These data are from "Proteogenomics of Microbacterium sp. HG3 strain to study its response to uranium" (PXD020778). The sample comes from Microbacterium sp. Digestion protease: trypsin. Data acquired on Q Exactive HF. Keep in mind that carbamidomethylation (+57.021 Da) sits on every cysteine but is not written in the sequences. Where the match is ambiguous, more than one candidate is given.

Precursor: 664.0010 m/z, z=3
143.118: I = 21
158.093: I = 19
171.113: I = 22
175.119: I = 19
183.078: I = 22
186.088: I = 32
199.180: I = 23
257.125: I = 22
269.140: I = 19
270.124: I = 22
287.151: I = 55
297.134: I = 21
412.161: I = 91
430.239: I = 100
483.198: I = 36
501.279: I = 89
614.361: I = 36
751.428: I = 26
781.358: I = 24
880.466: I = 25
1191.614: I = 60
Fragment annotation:
m/z 175.119: y1 +R
m/z 430.239: y4 +PTG
m/z 501.279: y5 +A
m/z 614.361: y6 +L
m/z 751.428: y7 +H
m/z 880.466: y8 +E
m/z 1191.614: y11 +PVD
m/z 158.093: y1-NH3
m/z 297.134: b2-H2O
m/z 412.161: b3-NH3
m/z 483.198: b4-NH3
m/z 781.358: b7-H2O
m/z 287.151: a2
m/z 143.118: internal AV-CO
m/z 171.113: internal AV
m/z 186.088: internal NA
m/z 257.125: internal NAA
Candidates, best first:
1. QWNAAVEPVDEHLAPTGR: probable
Modified residues: none
Mass error: +5.4 ppm
Share of listed intensity explained: 89%
Backbone bonds with an ion: 7 of 17
From protein: Probable phosphoketolase (F6W70_17655, A0AAD3X1X4)
Protein positions: 454-471
Neutral mass: 1988.981 Da